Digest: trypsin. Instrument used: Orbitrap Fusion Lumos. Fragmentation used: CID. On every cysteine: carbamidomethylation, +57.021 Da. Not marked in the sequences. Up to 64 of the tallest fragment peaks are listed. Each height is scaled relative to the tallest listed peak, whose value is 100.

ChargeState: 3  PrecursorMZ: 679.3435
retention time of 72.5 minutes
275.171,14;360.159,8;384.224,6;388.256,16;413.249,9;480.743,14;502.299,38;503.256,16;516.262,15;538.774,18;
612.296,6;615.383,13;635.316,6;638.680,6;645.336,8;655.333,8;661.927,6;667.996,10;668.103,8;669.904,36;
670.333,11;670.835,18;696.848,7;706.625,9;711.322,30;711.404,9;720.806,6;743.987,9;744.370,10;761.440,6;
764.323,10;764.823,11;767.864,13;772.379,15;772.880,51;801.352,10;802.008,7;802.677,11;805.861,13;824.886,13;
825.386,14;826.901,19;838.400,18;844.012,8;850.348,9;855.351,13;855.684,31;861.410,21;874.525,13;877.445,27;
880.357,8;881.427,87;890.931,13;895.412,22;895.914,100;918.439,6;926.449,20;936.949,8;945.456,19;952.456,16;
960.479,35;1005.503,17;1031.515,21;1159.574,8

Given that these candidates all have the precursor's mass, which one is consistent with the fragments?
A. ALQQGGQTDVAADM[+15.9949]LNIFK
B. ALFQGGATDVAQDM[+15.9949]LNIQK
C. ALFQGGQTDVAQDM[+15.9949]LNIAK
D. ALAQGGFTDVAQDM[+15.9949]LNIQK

The answer is ALAQGGFTDVAQDM[+15.9949]LNIQK, option D. A count of matched b and y ions gives 1 for A, 14 for B, 2 for C and 17 for D.

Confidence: high
Fragment assignments: y2 +QK = 275.17, y3 +I = 388.26, y4 +N = 502.30, y5 +L = 615.38, y7 +DM[+15.9949] = 877.45, y8 +Q = 1005.50, y8++ = 503.26, y9++ +A = 538.77, y15++ = 826.90, y16++ +Q = 890.93, y17++ +A = 926.45, b4 = 384.22, b7 +GGF = 645.34, b9 +TD = 861.41, b10 +V = 960.48, b11 +A = 1031.52, b12 +Q = 1159.57